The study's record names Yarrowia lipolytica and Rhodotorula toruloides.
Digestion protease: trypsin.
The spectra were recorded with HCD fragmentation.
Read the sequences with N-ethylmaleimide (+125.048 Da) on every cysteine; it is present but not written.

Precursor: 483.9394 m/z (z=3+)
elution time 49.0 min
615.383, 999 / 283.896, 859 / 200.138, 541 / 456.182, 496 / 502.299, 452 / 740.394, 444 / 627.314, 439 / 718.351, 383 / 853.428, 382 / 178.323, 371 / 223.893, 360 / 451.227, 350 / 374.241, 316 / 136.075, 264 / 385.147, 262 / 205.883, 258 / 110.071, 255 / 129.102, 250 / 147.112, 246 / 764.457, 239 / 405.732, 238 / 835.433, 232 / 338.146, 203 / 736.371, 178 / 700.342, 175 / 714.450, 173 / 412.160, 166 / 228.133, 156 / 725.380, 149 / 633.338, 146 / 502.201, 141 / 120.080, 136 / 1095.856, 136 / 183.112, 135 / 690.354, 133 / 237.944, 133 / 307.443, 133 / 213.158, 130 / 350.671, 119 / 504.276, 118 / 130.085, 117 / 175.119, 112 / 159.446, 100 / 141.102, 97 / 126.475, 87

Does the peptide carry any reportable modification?
No.

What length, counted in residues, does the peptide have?
14 residues long.

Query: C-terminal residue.
Lysine, symbol K.

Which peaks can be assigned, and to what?
  147.112 y_1
  374.241 y_4
  502.299 y_5
  615.383 y_6
  714.450 y_7
  338.146 b_3
  451.227 b_4
  835.433 b_8
  129.102 y_1-H2O
  130.085 y_1-NH3
  718.351 b_7-H2O
  228.133 internal-AGV
  110.071 H immonium

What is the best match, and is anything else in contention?
1. AEHLPTSVLQAGVK	99%

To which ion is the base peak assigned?
m/z 615.383 represents y_6, namely the last 6 residues (LQAGVK), charge 1+.

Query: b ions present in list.
b3, b4 and b8.